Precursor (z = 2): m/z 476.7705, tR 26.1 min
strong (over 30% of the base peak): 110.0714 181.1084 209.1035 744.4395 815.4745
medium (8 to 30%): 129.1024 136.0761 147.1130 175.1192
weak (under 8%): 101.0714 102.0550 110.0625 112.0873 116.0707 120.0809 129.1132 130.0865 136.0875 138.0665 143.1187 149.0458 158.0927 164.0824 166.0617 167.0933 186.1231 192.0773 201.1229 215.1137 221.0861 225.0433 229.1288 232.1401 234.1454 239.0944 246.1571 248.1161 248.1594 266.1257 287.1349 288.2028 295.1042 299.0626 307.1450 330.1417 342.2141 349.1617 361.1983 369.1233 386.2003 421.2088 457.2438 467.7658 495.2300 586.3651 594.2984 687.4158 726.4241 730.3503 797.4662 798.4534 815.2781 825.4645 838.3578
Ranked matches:
* HAGTGAVIAR, probability 99%
Chemical formula: C40H69N15O12
Monoisotopic mass: 951.5250 Da
Precursor error: +1.5 ppm
Backbone bonds with an ion: 8 of 9
Measured neutral mass: 951.526 Da
Order taken from the database: G5-A6
Fragment ions:
- imm(H), 110.0714
- imm(R-NH3), 112.0873
- imm(R), 129.1132
- y1-NH3, 158.0927
- y1, 175.1192
- a2, 181.1084
- b2, 209.1035
- y2-NH3, 229.1288
- y2, 246.1571
- b6(2+), 248.1161
- b3, 266.1257
- int. AGTG, 287.1349
- y3-NH3, 342.2141
- b4-H2O, 349.1617
- prec-H2O(2+), 467.7658
- b6, 495.2300
- y6, 586.3651
- b7, 594.2984
- y7, 687.4158
- y8-H2O, 726.4241
- y8, 744.4395
- y9-H2O, 797.4662
- y9-NH3, 798.4534
- y9, 815.4745

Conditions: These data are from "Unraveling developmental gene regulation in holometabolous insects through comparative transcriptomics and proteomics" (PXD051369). The sample derives from Bombyx mori. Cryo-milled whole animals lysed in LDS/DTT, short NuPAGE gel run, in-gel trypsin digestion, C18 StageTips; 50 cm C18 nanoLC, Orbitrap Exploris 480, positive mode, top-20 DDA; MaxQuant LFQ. The sample: material: whole animal; time: egg, freshly laid (white); stage: egg. Digestion: trypsin. Peptides were fragmented with HCD and the spectra were recorded on Orbitrap Exploris 480.